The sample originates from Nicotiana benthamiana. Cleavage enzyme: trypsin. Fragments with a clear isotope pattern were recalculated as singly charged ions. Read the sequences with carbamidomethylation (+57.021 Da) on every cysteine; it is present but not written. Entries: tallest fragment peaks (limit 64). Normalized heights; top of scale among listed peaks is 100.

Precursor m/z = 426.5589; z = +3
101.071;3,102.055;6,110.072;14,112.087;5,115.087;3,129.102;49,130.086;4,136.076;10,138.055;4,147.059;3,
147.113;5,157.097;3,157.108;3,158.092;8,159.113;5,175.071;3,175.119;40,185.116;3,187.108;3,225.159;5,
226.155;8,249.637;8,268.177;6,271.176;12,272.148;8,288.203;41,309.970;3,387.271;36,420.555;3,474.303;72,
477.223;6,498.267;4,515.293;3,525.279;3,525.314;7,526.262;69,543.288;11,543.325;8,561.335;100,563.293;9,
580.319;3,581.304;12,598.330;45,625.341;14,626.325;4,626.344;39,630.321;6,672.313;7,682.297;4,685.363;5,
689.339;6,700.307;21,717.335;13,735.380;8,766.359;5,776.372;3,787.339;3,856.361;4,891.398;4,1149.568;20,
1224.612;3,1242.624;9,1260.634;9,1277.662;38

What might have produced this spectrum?
* KREEM[Oxidation]SNVLR	strong
* KREEM[Oxidation]NSVLR	very weak
The order of two neighbouring residues is in doubt.

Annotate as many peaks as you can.
175.119 = y1, 288.203 = y2, 387.271 = y3, 735.380 = y6, 1149.568 = y9, 543.288 = b4, 272.148 = b4^2+, 891.398 = b7, 157.108 = y1-H2O, 158.092 = y1-NH3, 271.176 = y2-NH3, 268.177 = b2-NH3, 525.279 = b4-H2O, 526.262 = b4-NH3, 626.325 = b5-CH4SO, 672.313 = b5-H2O, 515.293 = a4, 420.555 = precursor-H2O^3+, 1277.662 = precursor, 102.055 = E immonium, 112.087 = R-NH3 immonium

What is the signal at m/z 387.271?
At m/z 387.271 the ion is y3, which denotes the last 3 residues (VLR), charge 1+.

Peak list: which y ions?
y1, y2, y3, y6 and y9.